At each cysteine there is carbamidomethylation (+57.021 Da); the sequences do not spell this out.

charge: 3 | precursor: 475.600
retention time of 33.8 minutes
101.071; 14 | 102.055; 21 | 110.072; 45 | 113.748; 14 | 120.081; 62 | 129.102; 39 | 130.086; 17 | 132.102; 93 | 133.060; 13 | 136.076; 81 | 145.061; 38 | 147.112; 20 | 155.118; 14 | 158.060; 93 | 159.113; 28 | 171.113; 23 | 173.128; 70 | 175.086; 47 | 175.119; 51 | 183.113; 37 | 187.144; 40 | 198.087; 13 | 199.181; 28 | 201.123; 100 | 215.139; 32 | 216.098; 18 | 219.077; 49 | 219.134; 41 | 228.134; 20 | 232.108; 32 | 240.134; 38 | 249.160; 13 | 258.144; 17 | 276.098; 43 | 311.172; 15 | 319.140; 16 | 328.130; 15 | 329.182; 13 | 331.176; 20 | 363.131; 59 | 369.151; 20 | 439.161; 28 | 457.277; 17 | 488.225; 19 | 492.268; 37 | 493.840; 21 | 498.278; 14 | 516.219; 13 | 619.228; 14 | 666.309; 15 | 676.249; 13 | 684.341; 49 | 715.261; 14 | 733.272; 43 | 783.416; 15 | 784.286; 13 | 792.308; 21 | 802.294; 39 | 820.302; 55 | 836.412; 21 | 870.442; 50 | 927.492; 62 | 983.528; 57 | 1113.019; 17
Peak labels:
m/z 102.06: imm(E)
m/z 110.07: imm(H)
m/z 175.12: y(1)+
m/z 228.13: b(2)+
m/z 311.17: b(3)-H2O+
m/z 329.18: b(3)+
m/z 492.27: y(9)++
m/z 498.28: y(4)+
m/z 684.34: y(6)+
m/z 783.42: y(7)+
m/z 870.44: y(8)+
m/z 983.53: y(9)+
Peptide call: INTILSVGEHSVR
Confidence: very high
PTMs: none
Elemental formula: C61H105N19O20
Matched intensity: 18%
Backbone bonds with an ion: 8 of 12
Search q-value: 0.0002
Order not fixed by the main ion series: I1-N2, G8-E9, H10-V12

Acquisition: The study covers Homo sapiens and Mycobacterium tuberculosis H37Rv. Recorded for this sample: material: exhaled breath condensate; extract: total protein, trypsin digest. Enzyme: trypsin. Which instrument? Q Exactive HF-X.